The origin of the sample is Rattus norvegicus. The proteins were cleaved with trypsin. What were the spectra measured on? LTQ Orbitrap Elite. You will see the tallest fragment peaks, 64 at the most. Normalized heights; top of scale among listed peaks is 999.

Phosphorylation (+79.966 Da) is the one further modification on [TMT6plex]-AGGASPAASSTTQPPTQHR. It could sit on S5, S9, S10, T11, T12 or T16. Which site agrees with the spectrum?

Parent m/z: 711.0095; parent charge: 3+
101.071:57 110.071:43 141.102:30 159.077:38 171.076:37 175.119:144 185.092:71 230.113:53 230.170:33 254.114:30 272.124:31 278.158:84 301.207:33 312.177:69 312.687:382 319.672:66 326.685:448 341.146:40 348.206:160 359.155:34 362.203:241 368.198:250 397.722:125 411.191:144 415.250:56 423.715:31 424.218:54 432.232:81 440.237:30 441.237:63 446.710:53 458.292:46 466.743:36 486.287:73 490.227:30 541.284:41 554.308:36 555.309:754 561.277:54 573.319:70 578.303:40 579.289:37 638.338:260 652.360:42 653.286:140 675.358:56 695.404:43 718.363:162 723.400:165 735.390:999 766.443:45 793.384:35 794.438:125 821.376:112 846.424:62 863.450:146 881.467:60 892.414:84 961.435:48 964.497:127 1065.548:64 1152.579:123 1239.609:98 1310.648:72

Assigned site S5: [TMT6plex]-AGGAS[Phospho]PAASSTTQPPTQHR. b(5)+ at 653.286, b(7)+ at 821.376 and y(11)+ at 1239.609: consistent with S5, not with S9. Evidence: b(5)+ at 653.286, b(7)+ at 821.376 and y(10)+ at 1152.579. Fits S5. Does not fit S10. Judged by b(5)+ at 653.286, b(7)+ at 821.376 and y(10)+ at 1152.579, the fit is to S5 and not to T11.

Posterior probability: 0.99
Fragment annotation:
  101.071 Imm-Q
  110.071 Imm-H
  159.077 internal AS
  175.119 y(1)+
  230.113 internal TQ
  230.170 whole tag
  301.207 b(1)+
  312.177 y(2)+
  319.672 y(5)++
  368.198 y(6)++
  415.250 b(3)+
  423.715 y(7)-NH3++
  424.218 internal TQPP
  432.232 y(7)++
  440.237 y(3)+
  458.292 a(4)+
  486.287 b(4)+
  541.284 y(4)+
  555.309 b(5)-H3PO4+
  561.277 internal PPTQH
  638.338 y(5)+
  652.360 b(6)-H3PO4+
  653.286 b(5)+
  718.363 y(6)-NH3+
  723.400 b(7)-H3PO4+
  735.390 y(6)+
  793.384 a(7)+
  794.438 b(8)-H3PO4+
  821.376 b(7)+
  846.424 y(7)-NH3+
  863.450 y(7)+
  881.467 b(9)-H3PO4+
  892.414 b(8)+
  961.435 b(9)-H2O+
  964.497 y(8)+
  1065.548 y(9)+
  1152.579 y(10)+
  1239.609 y(11)+
  1310.648 y(12)+